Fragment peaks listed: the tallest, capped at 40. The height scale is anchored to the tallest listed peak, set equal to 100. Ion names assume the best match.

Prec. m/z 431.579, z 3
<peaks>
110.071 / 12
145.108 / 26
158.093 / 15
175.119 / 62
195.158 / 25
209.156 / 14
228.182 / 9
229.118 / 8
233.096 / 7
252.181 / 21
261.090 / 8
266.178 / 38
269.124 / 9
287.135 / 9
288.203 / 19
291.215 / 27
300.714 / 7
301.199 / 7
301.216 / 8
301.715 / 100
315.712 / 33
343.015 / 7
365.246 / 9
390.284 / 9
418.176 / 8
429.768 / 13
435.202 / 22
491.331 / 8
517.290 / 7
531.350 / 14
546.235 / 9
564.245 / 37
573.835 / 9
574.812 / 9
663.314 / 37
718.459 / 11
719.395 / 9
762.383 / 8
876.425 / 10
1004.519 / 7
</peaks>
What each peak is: y1 +R (175.119), y3 +ME (435.202), y4 +E (564.245), y5 +V (663.314), y6 +V (762.383), y7 +N (876.425), b1++ +[+144.1021]-K[+144.1021] (209.156), b2 +N (531.350), b2++ (266.178), b3++ +V (315.712), b4++ +V (365.246), b5++ +E (429.768), y1-NH3 (158.093), y2-NH3 (287.135), y3-NH3 (418.176), y4-H2O (546.235), VE internal (229.118), EM-CO internal (233.096), EM internal (261.090), whole tag (145.108)
Ranked matches:
* [+144.1021]-K[+144.1021]NVVEMER | 99%
PTMs: an iTRAQ 4-plex tag on the N-terminus and an iTRAQ 4-plex tag on K1; Molecular formula: C49[13C]6H97N15[15N]2O16S; Theoretical neutral mass: 1291.7162 Da; Share of listed intensity explained: 55%; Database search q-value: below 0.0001; Stretches of unproven order: M6-E7

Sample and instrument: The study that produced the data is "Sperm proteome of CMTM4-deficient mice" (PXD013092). The sample was taken from Mus musculus. Cmtm4 knockout mice made by CRISPR-Cas9 show male infertility. Sperm proteins from pooled knockout and wild-type mice were compared by iTRAQ-labelled quantitative proteomics. Sample details: material: sperm; itraq mix: Cmtm4 knockout and wild type. The sample was digested using trypsin. Source instrument: Q Exactive.